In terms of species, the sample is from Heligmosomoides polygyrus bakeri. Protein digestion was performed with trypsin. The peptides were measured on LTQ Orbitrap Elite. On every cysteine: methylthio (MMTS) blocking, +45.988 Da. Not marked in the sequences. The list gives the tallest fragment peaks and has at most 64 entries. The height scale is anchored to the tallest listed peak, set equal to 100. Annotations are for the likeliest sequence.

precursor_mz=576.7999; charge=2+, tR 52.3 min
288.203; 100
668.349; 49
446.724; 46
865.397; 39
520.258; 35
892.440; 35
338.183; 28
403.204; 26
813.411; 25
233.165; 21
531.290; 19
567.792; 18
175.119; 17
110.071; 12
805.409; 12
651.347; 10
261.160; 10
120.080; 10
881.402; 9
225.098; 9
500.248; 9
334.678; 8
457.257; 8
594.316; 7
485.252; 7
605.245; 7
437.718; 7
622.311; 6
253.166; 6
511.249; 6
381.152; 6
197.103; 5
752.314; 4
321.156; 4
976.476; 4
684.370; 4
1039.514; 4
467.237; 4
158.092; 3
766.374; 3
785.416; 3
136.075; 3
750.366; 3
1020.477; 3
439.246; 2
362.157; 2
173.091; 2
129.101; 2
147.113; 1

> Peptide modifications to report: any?
No.

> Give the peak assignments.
{"y1": 175.119, "y2": 288.203, "y4": 531.290, "y5": 668.349, "y5++": 334.678, "y6": 805.409, "y6++": 403.204, "y7": 892.440, "y7++": 446.724, "y8": 1039.514, "y8++": 520.258, "b2": 261.160, "b4": 485.252, "b5": 622.311, "b6": 750.366, "b7": 865.397, "y1-NH3": 158.092, "y7-H2O++": 437.718, "y8-H2O++": 511.249, "b4-H2O": 467.237, "a2": 233.165, "a4": 457.257, "a5": 594.316, "p-H2O++": 567.792, "SH-CO internal": 197.103, "SH internal": 225.098, "SHH internal": 362.157, "HQD internal": 381.152, "Imm-H": 110.071, "Imm-F": 120.080}

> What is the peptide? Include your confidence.
LFSHHQDLR (confidence 99%)